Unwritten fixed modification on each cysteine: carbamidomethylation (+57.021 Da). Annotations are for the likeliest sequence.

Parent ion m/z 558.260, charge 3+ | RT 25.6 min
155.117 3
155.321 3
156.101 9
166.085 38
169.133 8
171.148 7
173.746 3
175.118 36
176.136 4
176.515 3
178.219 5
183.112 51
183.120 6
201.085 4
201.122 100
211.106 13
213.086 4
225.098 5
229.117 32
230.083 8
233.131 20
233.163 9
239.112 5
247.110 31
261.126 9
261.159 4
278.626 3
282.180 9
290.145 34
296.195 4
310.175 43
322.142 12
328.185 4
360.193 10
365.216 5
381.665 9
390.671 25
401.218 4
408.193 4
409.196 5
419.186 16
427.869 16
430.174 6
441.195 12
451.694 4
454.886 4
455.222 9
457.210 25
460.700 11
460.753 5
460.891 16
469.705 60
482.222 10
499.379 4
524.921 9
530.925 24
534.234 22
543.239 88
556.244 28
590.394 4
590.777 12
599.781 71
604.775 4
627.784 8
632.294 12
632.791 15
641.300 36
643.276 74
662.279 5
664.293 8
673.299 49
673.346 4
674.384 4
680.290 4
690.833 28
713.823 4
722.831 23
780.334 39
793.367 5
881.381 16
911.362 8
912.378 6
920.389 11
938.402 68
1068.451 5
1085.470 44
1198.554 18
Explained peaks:
- 175.118: y1
- 201.122: a2
- 211.106: b2-H2O
- 225.098: internal HS
- 229.117: b2
- 233.131: internal M(ox)L-CO
- 233.163: internal LF-CO
- 239.112: internal TH
- 247.110: internal VM(ox)
- 261.126: internal M(ox)L
- 261.159: internal LF
- 278.626: y4(2+)
- 290.145: y2
- 310.175: b3-H2O
- 322.142: y5(2+)
- 328.185: b3
- 360.193: internal VM(ox)L
- 381.665: y6-H2O(2+)
- 390.671: y6(2+)
- 408.193: internal M(ox)LF
- 419.186: y3
- 441.195: y7(2+)
- 457.210: b4-H2O
- 460.700: y8-H2O(2+)
- 469.705: y8(2+)
- 482.222: y12(3+)
- 534.234: y9-H2O(2+)
- 543.239: y9(2+)
- 556.244: y4
- 590.777: y10-H2O(2+)
- 599.781: y10(2+)
- 641.300: y11-CH4SO(2+)
- 643.276: y5
- 664.293: y11-H2O(2+)
- 673.299: y11(2+)
- 690.833: y12-CH4SO(2+)
- 713.823: y12-H2O(2+)
- 722.831: y12(2+)
- 780.334: y6
- 881.381: y7
- 920.389: y8-H2O
- 938.402: y8
- 1068.451: y9-NH3
- 1085.470: y9
- 1198.554: y10
Proposed peptide: EVVM(ox)LFGTHSHEDR (confidence 0.99)
Elemental formula: C71H109N21O24S
Monoisotopic mass: 1671.7675 Da
Intensity explained: 77%
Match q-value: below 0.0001
Organism: Flavobacterium johnsoniae
Order taken from the database: E1-V2

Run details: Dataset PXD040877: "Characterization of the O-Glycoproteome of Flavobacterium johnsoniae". organism=Flavobacterium johnsoniae UW101. The sample: strain: UW101; material: soluble fraction; extract: SDS-PAGE gel bands, trypsin digest. The digest was prepared with trypsin. Tandem mass spectra were obtained on Orbitrap Fusion Lumos.